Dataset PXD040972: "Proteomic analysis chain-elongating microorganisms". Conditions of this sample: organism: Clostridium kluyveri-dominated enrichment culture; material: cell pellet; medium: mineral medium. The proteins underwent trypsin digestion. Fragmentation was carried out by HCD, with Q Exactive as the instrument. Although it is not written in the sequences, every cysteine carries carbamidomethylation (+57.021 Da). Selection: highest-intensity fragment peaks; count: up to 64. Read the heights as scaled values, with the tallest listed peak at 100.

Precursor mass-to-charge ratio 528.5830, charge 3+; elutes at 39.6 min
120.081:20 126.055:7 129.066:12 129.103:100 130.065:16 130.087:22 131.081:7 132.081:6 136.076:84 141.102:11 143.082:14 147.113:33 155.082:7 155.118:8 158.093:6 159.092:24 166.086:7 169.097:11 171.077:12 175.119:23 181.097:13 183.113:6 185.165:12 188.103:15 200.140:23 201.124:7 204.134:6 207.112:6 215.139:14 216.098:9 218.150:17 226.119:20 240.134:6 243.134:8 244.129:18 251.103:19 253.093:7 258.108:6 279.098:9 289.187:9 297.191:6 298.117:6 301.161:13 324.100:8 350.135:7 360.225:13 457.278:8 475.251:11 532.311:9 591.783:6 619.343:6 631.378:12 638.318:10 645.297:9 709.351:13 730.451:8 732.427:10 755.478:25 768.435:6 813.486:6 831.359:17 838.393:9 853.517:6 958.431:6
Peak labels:
147.113 → y1 +K
218.150 → y2 +A
289.187 → y3 +A
360.225 → y4 +A
475.251 → y5 +D
638.318 → y6 +Y
709.351 → y7 +A
838.393 → y8 +Q[Deamidated]
591.783 → y11^2 +TDK
216.098 → b2 +NT
129.103 → y1-H2O
130.087 → y1-NH3
200.140 → y2-H2O
201.124 → y2-NH3
188.103 → a2
258.108 → int DAA
350.135 → int AYD
136.076 → immonium Y
159.092 → immonium W
Matches:
- NTWTDKQ[Deamidated]AYDAAAK - 98%
Modifications: deamidation on Q7 | Calculated monoisotopic mass: 1582.7264 Da | Intensity explained: 47% | Cleavages seen: 10 of 13 | Residues the ladder does not order: N1-T2, T4-K6